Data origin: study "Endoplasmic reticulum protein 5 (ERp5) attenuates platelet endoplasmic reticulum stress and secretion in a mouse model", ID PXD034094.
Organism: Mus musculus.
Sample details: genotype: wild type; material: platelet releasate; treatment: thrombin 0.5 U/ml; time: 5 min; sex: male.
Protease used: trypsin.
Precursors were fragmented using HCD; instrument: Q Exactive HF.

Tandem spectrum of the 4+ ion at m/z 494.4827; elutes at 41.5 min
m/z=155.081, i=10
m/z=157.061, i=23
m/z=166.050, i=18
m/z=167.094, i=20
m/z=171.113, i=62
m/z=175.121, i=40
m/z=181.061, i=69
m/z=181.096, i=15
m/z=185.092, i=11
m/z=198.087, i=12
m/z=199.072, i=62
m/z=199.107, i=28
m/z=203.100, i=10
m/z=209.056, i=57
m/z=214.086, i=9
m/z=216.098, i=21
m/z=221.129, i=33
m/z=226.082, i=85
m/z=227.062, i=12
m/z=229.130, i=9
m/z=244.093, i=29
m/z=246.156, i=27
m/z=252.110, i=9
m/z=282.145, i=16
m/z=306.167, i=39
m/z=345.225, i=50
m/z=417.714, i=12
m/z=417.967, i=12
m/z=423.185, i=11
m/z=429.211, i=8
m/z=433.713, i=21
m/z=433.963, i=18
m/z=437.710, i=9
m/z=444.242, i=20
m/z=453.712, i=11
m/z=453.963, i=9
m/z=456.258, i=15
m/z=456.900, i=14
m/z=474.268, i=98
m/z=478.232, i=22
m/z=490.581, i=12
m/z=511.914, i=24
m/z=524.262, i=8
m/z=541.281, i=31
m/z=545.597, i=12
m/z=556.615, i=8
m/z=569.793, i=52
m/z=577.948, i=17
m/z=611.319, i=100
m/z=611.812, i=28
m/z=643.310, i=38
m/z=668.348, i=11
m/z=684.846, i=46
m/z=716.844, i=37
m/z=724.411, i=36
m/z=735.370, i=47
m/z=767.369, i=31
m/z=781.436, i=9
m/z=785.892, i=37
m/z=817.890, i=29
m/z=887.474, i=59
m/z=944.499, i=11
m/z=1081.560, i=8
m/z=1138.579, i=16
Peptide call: ENPTTFM[Oxidation]GH[Carbamidomethyl]YLHEVAR
Estimated confidence: 0.90
Chemical formula: C86H127N25O27S
Calculated mass: 1973.9054 Da
Precursor mass error: -1.9 ppm
Intensity explained: 64%
From protein: Albumin (Alb, P07724)
Observed mass: 1973.902 Da
Order taken from the database: E1-N2
Fragment annotation: y4 = 474.268 | b2-H2O = 226.082 | VA internal = 171.113 | y7 = 887.474 | y9^2 = 569.793 | y3 = 345.225 | y12-CH4SO^2 = 735.370 | y11-CH4SO^2 = 684.846 | y1 = 175.121 | y5^2 = 306.167 | y10^2 = 643.310 | y13-CH4SO^2 = 785.892 | y11^2 = 716.844 | y6 = 724.411 | y12^2 = 767.369 | y8^2 = 541.281 | y13^2 = 817.890 | b2 = 244.093 | PT internal = 199.107 | y2 = 246.156 | y12^3 = 511.914 | y11^3 = 478.232 | a2 = 216.098 | y14^4 = 433.713 | y7^2 = 444.242 | y14^4 M+1 = 433.963 | y14^3 = 577.948 | y9 = 1138.579 | PT-H2O internal = 181.096 | y4-H2O = 456.258 | y13^3 = 545.597 | GH[Carbamidomethyl] internal = 252.110 | y2-NH3 = 229.130 | y10^3 = 429.211 | y8 = 1081.560